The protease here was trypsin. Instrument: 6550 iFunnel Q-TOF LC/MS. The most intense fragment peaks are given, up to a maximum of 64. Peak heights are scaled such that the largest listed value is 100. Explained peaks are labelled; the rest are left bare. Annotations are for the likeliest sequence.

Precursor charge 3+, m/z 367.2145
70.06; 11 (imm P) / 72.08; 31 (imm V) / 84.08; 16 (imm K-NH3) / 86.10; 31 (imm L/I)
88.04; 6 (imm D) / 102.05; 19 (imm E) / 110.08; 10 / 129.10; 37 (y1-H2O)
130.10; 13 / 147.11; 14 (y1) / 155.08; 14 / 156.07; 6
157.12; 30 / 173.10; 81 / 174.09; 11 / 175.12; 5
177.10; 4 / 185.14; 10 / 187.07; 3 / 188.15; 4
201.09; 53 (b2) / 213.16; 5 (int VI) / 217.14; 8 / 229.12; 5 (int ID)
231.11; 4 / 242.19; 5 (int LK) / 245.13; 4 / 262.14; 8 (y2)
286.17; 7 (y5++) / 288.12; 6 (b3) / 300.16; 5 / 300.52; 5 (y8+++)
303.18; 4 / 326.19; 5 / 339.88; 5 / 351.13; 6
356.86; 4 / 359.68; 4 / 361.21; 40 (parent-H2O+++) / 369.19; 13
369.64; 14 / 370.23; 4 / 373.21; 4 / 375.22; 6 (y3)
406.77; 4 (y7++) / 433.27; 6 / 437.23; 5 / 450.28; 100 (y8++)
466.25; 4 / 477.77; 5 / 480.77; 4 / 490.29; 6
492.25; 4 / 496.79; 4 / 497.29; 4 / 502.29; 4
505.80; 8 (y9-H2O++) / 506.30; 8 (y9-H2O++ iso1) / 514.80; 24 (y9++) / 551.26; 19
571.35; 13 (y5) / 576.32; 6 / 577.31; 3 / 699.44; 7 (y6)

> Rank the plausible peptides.
AESLKPVIDK (confidence 0.99)